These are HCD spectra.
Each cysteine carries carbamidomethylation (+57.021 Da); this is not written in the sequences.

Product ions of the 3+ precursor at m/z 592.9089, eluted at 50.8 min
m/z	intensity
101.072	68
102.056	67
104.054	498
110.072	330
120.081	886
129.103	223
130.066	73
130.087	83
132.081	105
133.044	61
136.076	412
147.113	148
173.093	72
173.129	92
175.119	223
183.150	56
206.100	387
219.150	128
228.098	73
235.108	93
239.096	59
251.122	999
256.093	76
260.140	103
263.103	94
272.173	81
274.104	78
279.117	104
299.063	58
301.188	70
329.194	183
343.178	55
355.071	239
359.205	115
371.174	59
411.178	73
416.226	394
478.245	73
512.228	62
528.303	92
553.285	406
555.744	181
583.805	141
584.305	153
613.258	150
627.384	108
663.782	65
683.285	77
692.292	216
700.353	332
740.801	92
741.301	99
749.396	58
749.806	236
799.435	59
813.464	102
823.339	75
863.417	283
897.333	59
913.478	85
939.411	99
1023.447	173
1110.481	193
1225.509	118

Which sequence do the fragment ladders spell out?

A neutral mass of 1775.705 Da follows from the precursor at m/z 592.9089 with charge 3+.

y series, reading in from the C-terminus, initial value water plus a proton (19.018):
y1 175.119: +156.101 = R
y2 272.173: +97.054 = P
y3 329.194: +57.021 = G
y4 416.226: +87.032 = S
y5 553.285: +137.059 = H
y6 700.353: +147.068 = F
y7 863.417: +163.064 = Y
y8 1023.447: +160.030 = C(+57.02)
y9 1110.481: +87.034 = S
y10 1225.509: +115.028 = D
The gap from the last y ion to the whole peptide (MH+) is 551.20, which corresponds to residues not identified by this step

What the steps support is [551.20]DSCYFHSGPR; they leave the rest open.

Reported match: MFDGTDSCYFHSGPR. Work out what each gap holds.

551.20 Da is MFDGT, whose residues add up to 551.205.
Its calculated mass is 1775.703 Da, and the precursor gives 1775.705.

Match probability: 99%
Fragment matches:
| m/z | ion |
|---|---|
| 251.12 | a2 |
| 120.08 | F immonium |
| 104.05 | M immonium |
| 136.08 | Y immonium |
| 553.29 | y5 |
| 416.23 | y4 |
| 700.35 | y6 |
| 110.07 | H immonium |
| 863.42 | y7 |
| 749.81 | y13 2+ |
| 175.12 | y1 |
| 692.29 | y12 2+ |
| 1110.48 | y9 |
| 329.19 | y3 |
| 555.74 | y9 2+ |
| 1023.45 | y8 |
| 613.26 | y10 2+ |
| 1225.51 | y10 |
| 279.12 | b2 |
| 741.30 | y13-H2O 2+ M+1 |
| 263.10 | int FD |
| 235.11 | int FD-CO |
| 740.80 | y13-H2O 2+ |
| 272.17 | y2 |
| 274.10 | int DGT |
| 683.29 | y12-H2O 2+ |
| 256.09 | int DGT-H2O |
| 823.34 | y14 2+ |
| 663.78 | y11 2+ |
| 512.23 | y8 2+ |
| 133.04 | C(cam) immonium |